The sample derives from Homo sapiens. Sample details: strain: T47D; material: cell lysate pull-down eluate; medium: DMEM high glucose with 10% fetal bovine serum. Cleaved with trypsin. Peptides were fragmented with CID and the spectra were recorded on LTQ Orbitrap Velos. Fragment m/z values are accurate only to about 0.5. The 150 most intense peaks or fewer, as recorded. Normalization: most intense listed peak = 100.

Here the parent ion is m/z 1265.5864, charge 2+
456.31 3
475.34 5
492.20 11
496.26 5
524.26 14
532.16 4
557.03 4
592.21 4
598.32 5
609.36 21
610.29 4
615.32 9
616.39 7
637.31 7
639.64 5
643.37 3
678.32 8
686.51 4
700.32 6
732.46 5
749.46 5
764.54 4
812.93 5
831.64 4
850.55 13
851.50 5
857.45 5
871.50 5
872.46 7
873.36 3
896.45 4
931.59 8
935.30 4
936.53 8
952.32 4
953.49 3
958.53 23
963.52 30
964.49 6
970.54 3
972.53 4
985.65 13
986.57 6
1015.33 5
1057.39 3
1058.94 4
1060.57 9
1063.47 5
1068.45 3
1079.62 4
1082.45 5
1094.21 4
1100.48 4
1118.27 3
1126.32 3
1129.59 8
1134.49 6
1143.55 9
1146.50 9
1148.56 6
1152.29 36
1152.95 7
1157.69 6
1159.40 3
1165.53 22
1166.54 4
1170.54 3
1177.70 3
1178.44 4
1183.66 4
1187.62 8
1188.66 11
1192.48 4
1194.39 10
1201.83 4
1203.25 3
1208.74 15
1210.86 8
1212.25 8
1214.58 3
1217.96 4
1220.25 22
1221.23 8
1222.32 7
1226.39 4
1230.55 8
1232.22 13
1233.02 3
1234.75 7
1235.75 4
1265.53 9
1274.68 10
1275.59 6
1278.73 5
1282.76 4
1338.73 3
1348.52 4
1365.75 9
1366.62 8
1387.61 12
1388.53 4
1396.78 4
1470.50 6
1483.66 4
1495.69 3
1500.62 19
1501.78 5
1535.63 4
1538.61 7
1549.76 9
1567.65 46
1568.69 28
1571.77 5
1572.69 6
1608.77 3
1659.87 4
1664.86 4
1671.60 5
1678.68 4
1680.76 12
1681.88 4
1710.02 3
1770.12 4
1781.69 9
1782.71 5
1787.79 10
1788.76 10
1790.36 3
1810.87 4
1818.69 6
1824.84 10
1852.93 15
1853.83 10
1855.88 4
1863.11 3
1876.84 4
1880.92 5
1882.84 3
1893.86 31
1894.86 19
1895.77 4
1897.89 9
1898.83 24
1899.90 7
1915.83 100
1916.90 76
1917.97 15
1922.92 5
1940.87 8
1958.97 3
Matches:
1. NLC[Carbamidomethyl]NIPC[Carbamidomethyl]SALLSSDITASVNC[Carbamidomethyl]AK and a sodium ion in place of a proton (+21.982 Da), position not fixed by the fragments (prob. 0.90)
Protein: Lysozyme C (LYZ, P00698); Protein positions: 92-114; Protein's organism: Gallus gallus; Observed mass: 2529.158 Da
Peak assignments: y4 (492.20) | b5-NH3 (598.32) | b5 (615.32) | y6 (678.32) | y7 (749.46) | y8 (850.55) | y8 13C (851.50) | b7 (872.46) | b7 13C (873.36) | y18²⁺ (958.53) | y9 (963.52) | y9 13C (964.49) | y10-H2O (1082.45) | y10 (1100.48) | b10 (1143.55) | y21²⁺ (1152.29) | y11-NH3 (1170.54) | y11 (1187.62) | y22²⁺ (1208.74) | y12 (1274.68) | y12 13C (1275.59) | y13 (1387.61) | y13 13C (1388.53) | y14-NH3 (1483.66) | y14 (1500.62) | y14 13C (1501.78) | b14-H2O (1549.76) | b14 (1567.65) | b14 13C (1568.69) | y15 (1571.77) | y15 13C (1572.69) | b15 (1680.76) | b15 13C (1681.88) | b16 (1781.69) | b16 13C (1782.71) | a17 (1824.84) | b17 (1852.93) | b17 13C (1853.83) | y18-H2O (1897.89) | y18-NH3 (1898.83) | y18-NH3 13C (1899.90) | y18 (1915.83) | y18 13C (1916.90) | b18-NH3 (1922.92)